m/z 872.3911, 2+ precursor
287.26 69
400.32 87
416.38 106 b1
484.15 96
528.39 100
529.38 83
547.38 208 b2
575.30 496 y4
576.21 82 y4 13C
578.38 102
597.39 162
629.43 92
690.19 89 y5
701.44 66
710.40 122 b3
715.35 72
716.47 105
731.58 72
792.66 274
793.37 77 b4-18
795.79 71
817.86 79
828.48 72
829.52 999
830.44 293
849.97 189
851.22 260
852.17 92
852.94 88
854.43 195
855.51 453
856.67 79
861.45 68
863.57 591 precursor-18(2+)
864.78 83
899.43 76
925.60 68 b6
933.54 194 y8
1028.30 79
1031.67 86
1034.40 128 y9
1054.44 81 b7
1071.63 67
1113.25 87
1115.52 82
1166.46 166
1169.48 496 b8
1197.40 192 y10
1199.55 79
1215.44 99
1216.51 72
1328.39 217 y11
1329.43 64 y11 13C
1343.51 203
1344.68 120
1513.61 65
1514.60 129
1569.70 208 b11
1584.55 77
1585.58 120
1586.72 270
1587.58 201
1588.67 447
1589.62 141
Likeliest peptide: [+229.1629]-WMYTGGEDC[+125.0477]TAR
Confidence: very strong
PTMs: a TMT 6/10/11-plex tag on the N-terminus and N-ethylmaleimide on C9 | Calculated mass: 1742.7595 Da | Intensity explained: 33% | Backbone bonds with an ion: 8 of 11 | Protein: Target of rapamycin complex subunit LST8 (Mlst8, Q9DCJ1) | Residues whose order the peaks leave open: C9-A11

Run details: Sample source (organism): Mus musculus. Protein digestion was performed with trypsin. The instrument in this experiment was LTQ Orbitrap Velos; ions were fragmented by CID. Fragment m/z values are accurate only to about 0.5.